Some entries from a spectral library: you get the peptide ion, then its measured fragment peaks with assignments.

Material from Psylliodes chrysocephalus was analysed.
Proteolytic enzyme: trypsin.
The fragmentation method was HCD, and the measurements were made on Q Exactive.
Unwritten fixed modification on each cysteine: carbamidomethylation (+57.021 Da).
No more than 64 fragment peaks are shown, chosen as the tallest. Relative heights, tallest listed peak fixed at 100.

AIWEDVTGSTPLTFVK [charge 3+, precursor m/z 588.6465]
• 129.102/14 (y1-H2O)
• 130.065/6
• 130.087/9 (y1-NH3)
• 136.076/10
• 147.113/17 (y1)
• 157.134/42 (a2)
• 159.077/3
• 159.092/31 (W immonium)
• 170.059/6
• 171.150/9
• 183.149/14
• 185.129/13 (b2)
• 187.107/3
• 197.128/5 (y3 2+)
• 199.108/3
• 199.144/5
• 199.181/35
• 201.124/3
• 211.144/10
• 215.138/5
• 222.439/3
• 223.156/9
• 227.102/3
• 227.175/36
• 244.165/10
• 246.181/3 (y2)
• 249.122/3
• 251.150/12
• 288.135/5
• 294.180/7 (int TPL-H2O)
• 312.191/3 (int TPL)
• 315.201/6
• 316.127/8
• 352.721/21 (y6 2+)
• 353.219/6
• 371.214/3 (b3)
• 393.248/5 (y3)
• 401.729/15
• 410.245/3
• 414.127/7
• 431.157/16 (int WED)
• 441.785/10
• 459.258/7 (int PLTF)
• 461.288/5
• 475.262/11 (y9 2+)
• 479.226/8
• 490.313/100
• 494.296/8 (y4)
• 558.330/5 (int PLTFV)
• 592.309/8
• 607.380/7 (y5)
• 615.272/5 (b5)
• 700.417/3
• 704.439/41 (y6)
• 705.433/14
• 714.343/3 (b6)
• 801.401/7
• 802.451/37
• 882.557/7
• 902.448/3
• 949.524/27 (y9)
• 979.621/12
• 1014.559/6
• 1050.569/6 (y10)
Certainty: very high